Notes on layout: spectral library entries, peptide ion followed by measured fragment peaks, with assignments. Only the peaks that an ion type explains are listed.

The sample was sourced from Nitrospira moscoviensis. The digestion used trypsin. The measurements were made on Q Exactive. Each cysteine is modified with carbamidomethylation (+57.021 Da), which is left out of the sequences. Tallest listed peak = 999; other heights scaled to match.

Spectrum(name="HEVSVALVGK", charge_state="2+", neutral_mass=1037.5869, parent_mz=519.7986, peaks={72.081: (412, "imm V"), 84.081: (200, "imm K-NH3"), 86.097: (391, "imm L/I"), 101.107: (49, "imm K"), 110.071: (999, "imm H"), 129.102: (366, "y1-H2O+"), 130.086: (120, "y1-NH3+"), 147.112: (248, "y1+"), 157.097: (46, "internal VG"), 186.123: (127, "y2-H2O+"), 187.107: (64, "y2-NH3+"), 204.133: (670, "y2+"), 239.113: (224, "a2+"), 244.164: (84, "y5++"), 249.097: (119, "b2-H2O+"), 258.144: (56, "internal SVA"), 267.107: (386, "b2+"), 303.201: (222, "y3+"), 348.165: (110, "b3-H2O+"), 357.211: (49, "internal VSVA"), 366.174: (90, "b3+"), 371.227: (37, "internal SVAL"), 416.284: (54, "y4+"), 435.197: (29, "b4-H2O+"), 453.208: (42, "b4+"), 470.293: (50, "y5-NH3+"), 487.322: (35, "y5+"), 534.265: (60, "b5-H2O+"), 552.275: (87, "b5+"), 605.297: (44, "b6-H2O+"), 623.313: (352, "b6+"), 673.420: (44, "y7+"), 708.399: (42, "a7+"), 736.396: (139, "b7+"), 772.490: (74, "y8+"), 901.527: (68, "y9+")})
ID confidence: 0.99

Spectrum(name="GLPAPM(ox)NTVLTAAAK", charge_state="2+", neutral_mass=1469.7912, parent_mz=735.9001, peaks={129.102: (114, "y1-H2O+"), 130.086: (74, "y1-NH3+"), 141.102: (267, "internal PA-CO"), 143.117: (148, "a2+"), 147.112: (137, "y1+"), 153.101: (73, "b2-H2O+"), 169.096: (283, "internal PA"), 171.112: (48, "b2+"), 200.138: (21, "y2-H2O+"), 201.123: (27, "y2-NH3+"), 218.149: (138, "y2+"), 245.094: (181, "internal PM(ox)"), 268.164: (212, "b3+"), 289.185: (73, "y3+"), 311.205: (45, "a4+"), 339.201: (31, "b4+"), 359.136: (62, "internal PM(ox)N"), 360.222: (62, "y4+"), 460.184: (50, "internal PM(ox)NT"), 461.270: (95, "y5+"), 518.276: (30, "y10++"), 534.803: (250, "y11-CH4SO++"), 557.798: (62, "y11-H2O++"), 558.291: (77, "y11-NH3++"), 566.802: (999, "y11++"), 570.320: (26, "y12-CH4SO++"), 574.354: (142, "y6+"), 602.322: (57, "y12++"), 650.847: (68, "y13++"), 672.336: (28, "internal PM(ox)NTVL"), 673.424: (84, "y7+"), 774.467: (62, "y8+"), 888.509: (190, "y9+"), 971.550: (58, "y10-CH4SO+"), 1035.543: (54, "y10+"), 1068.598: (183, "y11-CH4SO+"), 1132.597: (109, "y11+")})
ID confidence: 0.99

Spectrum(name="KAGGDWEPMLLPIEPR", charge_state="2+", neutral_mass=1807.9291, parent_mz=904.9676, peaks={158.091: (57, "y1-NH3+"), 159.091: (135, "imm W"), 175.118: (183, "y1+"), 182.127: (38, "b2-H2O+"), 186.086: (43, "internal AGG"), 230.075: (39, "internal GGD"), 255.143: (114, "y2-NH3+"), 272.170: (820, "y2+"), 342.184: (103, "internal PML"), 401.212: (49, "y3+"), 411.201: (52, "b5-H2O+"), 429.207: (169, "b5+"), 611.348: (465, "y5+"), 724.425: (99, "y6+"), 744.335: (153, "b7+"), 837.527: (48, "y7+"), 968.544: (71, "y8+"), 1065.606: (999, "y9+"), 1085.500: (75, "b10+"), 1194.650: (135, "y10+"), 1198.574: (69, "b11+"), 1380.716: (213, "y11+"), 1495.762: (59, "y12+"), 1680.837: (69, "y15+"), 1681.843: (93, "y15+ M+1")})
ID confidence: 0.99

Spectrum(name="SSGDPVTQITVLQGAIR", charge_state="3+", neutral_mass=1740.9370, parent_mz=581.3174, peaks={129.065: (225, "internal GA"), 147.075: (385, "a2+"), 157.060: (140, "b2-H2O+"), 158.092: (147, "y1-NH3+"), 169.132: (381, "internal PV-CO"), 173.128: (282, "internal VT-CO"), 175.070: (507, "b2+"), 175.118: (886, "y1+"), 187.143: (156, "internal IT-CO"), 197.127: (458, "internal PV"), 201.122: (369, "internal VT"), 212.101: (213, "internal TQ-H2O"), 214.083: (166, "b3-H2O+"), 214.155: (125, "internal QI-CO"), 215.139: (152, "internal IT"), 230.114: (249, "internal TQ"), 242.149: (172, "internal QI"), 280.164: (307, "internal PVT-H2O"), 288.203: (169, "y2+"), 298.175: (175, "internal PVT"), 329.109: (166, "b4-H2O+"), 347.120: (192, "b4+"), 416.260: (777, "y4+"), 426.236: (415, "internal PVTQ"), 527.291: (277, "y5-NH3+"), 543.241: (261, "b6+"), 544.320: (551, "y5+"), 644.296: (183, "b7+"), 657.401: (999, "y6+"), 756.473: (456, "y7+"), 772.340: (207, "b8+"), 857.516: (731, "y8+"), 970.598: (202, "y9+")})
ID confidence: 0.99

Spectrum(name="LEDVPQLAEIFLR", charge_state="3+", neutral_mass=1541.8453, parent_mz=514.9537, peaks={120.080: (999, "imm F"), 157.133: (207, "internal LA-CO"), 175.118: (709, "y1+"), 185.127: (187, "internal LA"), 197.128: (197, "internal VP"), 201.087: (151, "internal AE"), 215.138: (386, "a2+"), 226.116: (832, "internal PQ"), 243.133: (353, "b2+"), 271.175: (146, "y2-NH3+"), 288.202: (312, "y2+"), 358.159: (545, "b3+"), 429.233: (342, "a4+"), 435.268: (391, "y3+"), 457.226: (567, "b4+"), 548.348: (651, "y4+"), 677.393: (757, "y5+"), 748.434: (800, "y6+")})
ID confidence: 0.99